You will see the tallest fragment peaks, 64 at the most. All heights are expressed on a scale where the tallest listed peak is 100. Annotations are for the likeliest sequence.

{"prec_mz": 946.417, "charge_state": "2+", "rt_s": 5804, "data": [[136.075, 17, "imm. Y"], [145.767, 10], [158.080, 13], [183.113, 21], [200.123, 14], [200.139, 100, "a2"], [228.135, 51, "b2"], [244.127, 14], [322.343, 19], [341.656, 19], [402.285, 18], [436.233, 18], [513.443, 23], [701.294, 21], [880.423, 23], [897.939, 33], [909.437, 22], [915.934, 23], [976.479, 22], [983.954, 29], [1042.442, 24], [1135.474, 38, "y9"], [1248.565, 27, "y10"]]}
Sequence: NISEAELEEYTSTM[+15.9949]MK, 30%; else NISEAELEEYTSTMM[+15.9949]K, 30%
Too few site-determining ions to place the modification firmly.
Measured neutral mass: 1890.819 Da

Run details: Species of origin: Mus musculus. Sample conditions: material: retina; genotype: wild type; health: healthy; time: postnatal day 38; setting: dark rearing to postnatal day 28, then cyclic light rearing for 9 days; sex: female. The protease used was trypsin. Spectra were acquired by HCD fragmentation; the instrument was Q Exactive.